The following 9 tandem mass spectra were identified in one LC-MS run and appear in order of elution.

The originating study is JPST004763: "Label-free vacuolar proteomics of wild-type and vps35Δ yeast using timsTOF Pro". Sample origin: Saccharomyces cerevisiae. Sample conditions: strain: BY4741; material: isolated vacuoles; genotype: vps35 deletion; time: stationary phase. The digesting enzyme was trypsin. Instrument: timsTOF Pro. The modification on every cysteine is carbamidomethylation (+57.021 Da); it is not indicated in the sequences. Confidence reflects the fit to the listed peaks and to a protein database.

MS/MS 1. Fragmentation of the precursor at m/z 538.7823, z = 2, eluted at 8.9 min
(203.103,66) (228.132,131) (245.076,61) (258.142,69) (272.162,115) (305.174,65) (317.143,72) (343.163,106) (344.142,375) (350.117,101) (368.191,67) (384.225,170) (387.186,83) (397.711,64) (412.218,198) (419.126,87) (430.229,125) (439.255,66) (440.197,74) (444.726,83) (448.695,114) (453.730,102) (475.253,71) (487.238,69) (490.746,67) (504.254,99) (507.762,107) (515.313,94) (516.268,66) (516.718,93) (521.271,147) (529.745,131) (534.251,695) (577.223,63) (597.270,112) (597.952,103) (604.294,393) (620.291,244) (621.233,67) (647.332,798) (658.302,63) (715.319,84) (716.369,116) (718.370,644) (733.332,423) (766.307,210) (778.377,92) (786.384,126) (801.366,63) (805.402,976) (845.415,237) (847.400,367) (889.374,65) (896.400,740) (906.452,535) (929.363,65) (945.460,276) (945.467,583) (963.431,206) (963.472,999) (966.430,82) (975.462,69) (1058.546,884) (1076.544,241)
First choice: IGTSAINDASK
Probability: 99%
Close rivals: -
Modifications: none; Monoisotopic mass: 1075.5510 Da; Matched intensity: 44%; From protein: Protein EMP46 (EMP46, Q12396); Residues: 246-256; Residues whose order the peaks leave open: N7-K11
Peaks accounted for:
  534.251 y5
  647.332 y6
  718.370 y7
  805.402 y8
  906.452 y9
  453.730 y9^2
  963.472 y10
  272.162 b3
  430.229 b5
  444.726 y9-18^2
  945.467 y10-18
  412.218 b5-18
  228.132 internal-IN
  317.143 internal-GTSA
  343.163 internal-IND

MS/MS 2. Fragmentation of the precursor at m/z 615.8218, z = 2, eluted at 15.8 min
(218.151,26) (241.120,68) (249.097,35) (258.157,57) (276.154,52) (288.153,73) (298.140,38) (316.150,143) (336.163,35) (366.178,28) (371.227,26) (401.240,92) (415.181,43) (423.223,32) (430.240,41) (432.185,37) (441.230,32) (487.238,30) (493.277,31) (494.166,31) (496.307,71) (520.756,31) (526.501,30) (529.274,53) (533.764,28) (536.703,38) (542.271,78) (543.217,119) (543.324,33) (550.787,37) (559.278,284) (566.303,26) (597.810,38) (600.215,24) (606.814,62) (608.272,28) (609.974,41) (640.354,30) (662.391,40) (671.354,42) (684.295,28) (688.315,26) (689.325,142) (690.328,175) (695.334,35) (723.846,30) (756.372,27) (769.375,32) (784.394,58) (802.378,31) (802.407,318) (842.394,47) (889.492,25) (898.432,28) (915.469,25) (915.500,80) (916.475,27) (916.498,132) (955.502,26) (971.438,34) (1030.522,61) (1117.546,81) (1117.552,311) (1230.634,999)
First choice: LSDLIEHFEK
Probability: 99%
Close rivals: -
Modifications: none; Monoisotopic mass: 1229.6292 Da; Matched intensity: 61%; From protein: Ubiquitin-activating enzyme E1 1 (UBA1, P22515); Residues: 939-948; Residues whose order the peaks leave open: E9-K10
Peaks accounted for:
  276.154 y2
  423.223 y3
  689.325 y5
  802.407 y6
  915.500 y7
  1030.522 y8
  1117.552 y9
  559.278 y9^2
  316.150 b3
  671.354 b6
  542.271 y4-18
  336.163 y5-18^2
  784.394 y6-18
  298.140 b3-18
  533.764 b9-18^2
  288.153 a3
  606.814 precursor-18^2
  1230.634 precursor
  493.277 internal-LIEH
  543.217 internal-EHFE

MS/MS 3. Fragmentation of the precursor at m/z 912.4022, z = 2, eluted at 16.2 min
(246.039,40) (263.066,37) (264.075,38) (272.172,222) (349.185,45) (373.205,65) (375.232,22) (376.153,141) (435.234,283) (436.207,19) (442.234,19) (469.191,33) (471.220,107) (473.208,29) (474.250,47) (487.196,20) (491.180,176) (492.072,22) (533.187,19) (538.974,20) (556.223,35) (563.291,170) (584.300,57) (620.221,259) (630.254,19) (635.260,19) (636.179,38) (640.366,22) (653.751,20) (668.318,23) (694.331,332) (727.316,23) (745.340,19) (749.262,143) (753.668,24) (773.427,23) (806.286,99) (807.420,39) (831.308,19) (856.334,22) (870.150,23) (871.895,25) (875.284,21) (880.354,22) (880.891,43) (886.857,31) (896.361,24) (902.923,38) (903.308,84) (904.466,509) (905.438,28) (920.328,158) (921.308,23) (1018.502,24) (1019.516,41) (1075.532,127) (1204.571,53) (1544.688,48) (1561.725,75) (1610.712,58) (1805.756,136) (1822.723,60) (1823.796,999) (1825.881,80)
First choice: DM[+15.9949]IDEEGNPIMQYPR
Probability: 99%
Close rivals: -
Modifications: oxidation on M2; Monoisotopic mass: 1822.7866 Da; Matched intensity: 73%; From protein: Phospholipid-transporting ATPase DNF1 (DNF1, P32660); Residues: 179-193; Residues whose order the peaks leave open: D1-M2, P14-R15
Peaks accounted for:
  272.172 y2
  435.234 y3
  563.291 y4
  694.331 y5
  807.420 y6
  904.466 y7
  1018.502 y8
  1075.532 y9
  1204.571 y10
  1561.725 y13
  263.066 b2
  376.153 b3
  491.180 b4
  620.221 b5
  749.262 b6
  806.286 b7
  920.328 b8
  1544.688 y13-17
  556.223 b5-64
  856.334 b8-64
  903.308 b8-17
  1823.796 precursor

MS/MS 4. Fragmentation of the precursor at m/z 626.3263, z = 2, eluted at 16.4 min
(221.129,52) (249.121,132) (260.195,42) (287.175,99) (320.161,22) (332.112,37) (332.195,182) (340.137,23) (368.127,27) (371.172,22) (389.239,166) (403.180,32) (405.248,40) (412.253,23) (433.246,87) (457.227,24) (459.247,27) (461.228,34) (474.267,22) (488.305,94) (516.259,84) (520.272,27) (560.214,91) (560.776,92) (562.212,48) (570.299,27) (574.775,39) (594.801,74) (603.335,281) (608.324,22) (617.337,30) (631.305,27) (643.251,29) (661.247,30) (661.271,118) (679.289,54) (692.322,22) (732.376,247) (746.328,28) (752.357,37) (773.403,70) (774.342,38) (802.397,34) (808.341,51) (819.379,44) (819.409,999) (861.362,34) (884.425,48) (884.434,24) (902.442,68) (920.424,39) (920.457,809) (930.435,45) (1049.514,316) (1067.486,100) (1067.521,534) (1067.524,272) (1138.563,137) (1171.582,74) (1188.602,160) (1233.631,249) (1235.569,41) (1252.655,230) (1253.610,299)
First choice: LAFTSEDVEIK
Probability: 99%
Close rivals: -
Modifications: none; Monoisotopic mass: 1250.6394 Da; Matched intensity: 57%; From protein: Heat shock protein 70 homolog LHS1 (LHS1, P36016); Residues: 566-576; Residues whose order the peaks leave open: I10-K11
Peaks accounted for:
  260.195 y2
  389.239 y3
  488.305 y4
  603.335 y5
  732.376 y6
  819.409 y7
  920.457 y8
  1067.524 y9
  1138.563 y10
  332.195 b3
  433.246 b4
  520.272 b5
  902.442 y8-18
  1049.514 y9-18
  560.776 y10-18^2
  631.305 b6-18
  746.328 b7-18
  405.248 a4
  221.129 internal-FT-28
  249.121 internal-FT
  320.161 internal-AFT
  457.227 internal-DVEI

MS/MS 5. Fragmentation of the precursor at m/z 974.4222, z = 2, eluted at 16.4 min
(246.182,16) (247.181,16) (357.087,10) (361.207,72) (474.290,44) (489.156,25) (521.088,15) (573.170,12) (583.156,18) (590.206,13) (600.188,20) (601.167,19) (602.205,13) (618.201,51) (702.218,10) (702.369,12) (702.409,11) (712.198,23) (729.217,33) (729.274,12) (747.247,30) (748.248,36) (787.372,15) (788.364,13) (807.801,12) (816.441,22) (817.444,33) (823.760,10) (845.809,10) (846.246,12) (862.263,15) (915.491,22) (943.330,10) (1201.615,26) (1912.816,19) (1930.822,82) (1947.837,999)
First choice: GDDSNEEDGNVNDILDVK
Probability: 99%
Close rivals: -
Modifications: none; Monoisotopic mass: 1946.8341 Da; Matched intensity: 76%; From protein: Bile pigment transporter 1 (BPT1, P14772); Residues: 1431-1448; Residues whose order the peaks leave open: G1-S4, G9-V11, D13-I14, V17-K18
Peaks accounted for:
  246.182 y2
  361.207 y3
  474.290 y4
  702.409 y6
  816.441 y7
  1201.615 y11
  787.372 y14^2
  489.156 b5
  618.201 b6
  747.247 b7
  862.263 b8
  600.188 b6-18
  601.167 b6-17
  590.206 a6
  1947.837 precursor

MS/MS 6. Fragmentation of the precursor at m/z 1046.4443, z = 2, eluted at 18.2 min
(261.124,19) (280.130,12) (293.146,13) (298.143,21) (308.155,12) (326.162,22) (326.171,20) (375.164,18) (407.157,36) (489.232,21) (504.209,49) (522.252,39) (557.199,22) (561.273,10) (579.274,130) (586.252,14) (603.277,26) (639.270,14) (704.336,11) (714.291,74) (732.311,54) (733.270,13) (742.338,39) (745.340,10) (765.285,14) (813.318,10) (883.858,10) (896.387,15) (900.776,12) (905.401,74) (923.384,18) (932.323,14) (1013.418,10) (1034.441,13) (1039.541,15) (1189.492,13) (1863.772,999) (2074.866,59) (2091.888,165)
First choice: DLPYNEYYEYYGPDYK
Probability: 99%
Close rivals: -
Modifications: none; Monoisotopic mass: 2090.8786 Da; Matched intensity: 81%; From protein: Histone deacetylase RPD3 (RPD3, P32561); Residues: 337-352; Residues whose order the peaks leave open: D1-L2, P13-K16
Peaks accounted for:
  522.252 y4
  579.274 y5
  742.338 y6
  905.401 y7
  1034.441 y8
  883.858 y13^2
  1863.772 y14
  326.171 b3
  489.232 b4
  603.277 b5
  732.311 b6
  293.146 y2-17
  923.384 y14-18^2
  308.155 b3-18
  586.252 b5-17
  2091.888 precursor
  261.124 internal-PY
  375.164 internal-PYN
  504.209 internal-PYNE

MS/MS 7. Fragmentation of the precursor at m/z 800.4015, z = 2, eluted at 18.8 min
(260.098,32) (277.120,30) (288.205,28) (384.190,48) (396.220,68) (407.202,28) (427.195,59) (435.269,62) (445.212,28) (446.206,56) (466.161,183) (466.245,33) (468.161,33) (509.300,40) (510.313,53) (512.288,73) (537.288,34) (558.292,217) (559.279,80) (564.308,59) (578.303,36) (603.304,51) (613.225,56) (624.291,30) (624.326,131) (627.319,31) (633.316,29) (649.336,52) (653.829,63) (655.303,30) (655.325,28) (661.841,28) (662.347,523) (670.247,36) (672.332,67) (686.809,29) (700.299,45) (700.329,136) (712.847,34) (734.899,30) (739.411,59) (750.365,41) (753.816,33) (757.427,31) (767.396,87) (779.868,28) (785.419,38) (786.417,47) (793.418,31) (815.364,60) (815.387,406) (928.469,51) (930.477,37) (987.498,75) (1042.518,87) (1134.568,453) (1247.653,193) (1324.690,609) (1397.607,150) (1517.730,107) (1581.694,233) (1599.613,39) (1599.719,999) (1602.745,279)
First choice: EFPAINIPDNVNEK
Probability: 90%
Close rivals: -
Modifications: none; Monoisotopic mass: 1598.7940 Da; Matched intensity: 28%; From protein: ERAD-associated E3 ubiquitin-protein ligase ASI1 (ASI1, P54074); Residues: 355-368; Residues whose order the peaks leave open: E1-F2, P3-A4, P8-D9, N10-K14
Peaks accounted for:
  603.304 y5
  815.387 y7
  928.469 y8
  1042.518 y9
  578.303 y10^2
  662.347 y12^2
  277.120 b2
  445.212 b4
  558.292 b5
  672.332 b6
  785.419 b7
  700.329 y6-18
  653.829 y12-17^2
  427.195 b4-18
  655.303 b6-17
  767.396 b7-18
  757.427 a7

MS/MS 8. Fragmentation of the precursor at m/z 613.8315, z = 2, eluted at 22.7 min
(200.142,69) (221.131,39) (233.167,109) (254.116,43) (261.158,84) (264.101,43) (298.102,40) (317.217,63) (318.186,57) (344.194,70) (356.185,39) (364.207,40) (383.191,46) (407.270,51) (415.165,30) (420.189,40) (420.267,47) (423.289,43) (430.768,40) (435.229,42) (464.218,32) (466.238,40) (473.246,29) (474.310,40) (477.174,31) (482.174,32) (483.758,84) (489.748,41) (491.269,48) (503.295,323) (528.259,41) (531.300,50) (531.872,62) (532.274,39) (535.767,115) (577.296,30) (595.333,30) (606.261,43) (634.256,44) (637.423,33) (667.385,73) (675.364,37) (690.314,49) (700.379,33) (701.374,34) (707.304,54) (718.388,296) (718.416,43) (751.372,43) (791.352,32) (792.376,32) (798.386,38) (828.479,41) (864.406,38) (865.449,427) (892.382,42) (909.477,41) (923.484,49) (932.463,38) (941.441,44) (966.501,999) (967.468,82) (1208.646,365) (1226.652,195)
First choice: FLTFNTWGLK
Probability: 99%
Close rivals: -
Modifications: none; Monoisotopic mass: 1225.6495 Da; Matched intensity: 54%; From protein: Inositol phosphosphingolipids phospholipase C (ISC1, P40015); Residues: 41-50; Residues whose order the peaks leave open: F1-L2, N5-T6, L9-K10
Peaks accounted for:
  317.217 y3
  503.295 y4
  718.388 y6
  865.449 y7
  966.501 y8
  483.758 y8^2
  261.158 b2
  967.468 b8
  700.379 y6-18
  531.300 y9-18^2
  344.194 b3-18
  491.269 b4-18
  233.167 a2
  1226.652 precursor

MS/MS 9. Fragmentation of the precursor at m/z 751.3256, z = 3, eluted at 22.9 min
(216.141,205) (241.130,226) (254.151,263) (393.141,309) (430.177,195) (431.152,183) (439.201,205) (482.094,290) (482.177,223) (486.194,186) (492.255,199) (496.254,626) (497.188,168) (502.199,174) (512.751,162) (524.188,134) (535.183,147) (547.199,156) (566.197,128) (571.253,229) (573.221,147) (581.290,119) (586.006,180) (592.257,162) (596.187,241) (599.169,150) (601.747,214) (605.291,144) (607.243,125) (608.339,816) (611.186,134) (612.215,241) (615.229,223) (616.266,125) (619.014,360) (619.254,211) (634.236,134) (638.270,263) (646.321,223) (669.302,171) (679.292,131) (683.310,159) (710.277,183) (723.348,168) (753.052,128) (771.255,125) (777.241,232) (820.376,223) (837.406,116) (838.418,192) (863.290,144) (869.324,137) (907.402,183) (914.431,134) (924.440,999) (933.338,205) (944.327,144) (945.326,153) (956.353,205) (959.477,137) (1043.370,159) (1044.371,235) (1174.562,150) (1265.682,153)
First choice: YNDMSSMDVWVSNDLSNFK
Probability: 90%
Close rivals: -
Modifications: none; Monoisotopic mass: 2250.9562 Da; Matched intensity: 27%; From protein: Vacuolar protein sorting/targeting protein VPS10 (PEP1, P32319); Residues: 289-307; Residues whose order the peaks leave open: Y1-D3, S5-D8, W10-V11, N13-D14, L15-K19
Peaks accounted for:
  608.339 y5
  837.406 y7
  924.440 y8
  605.291 y10^2
  393.141 b3
  524.188 b4
  944.327 b8
  1043.370 b9
  820.376 y7-17
  907.402 y8-17
  646.321 y11-17^2
  945.326 b8 isotope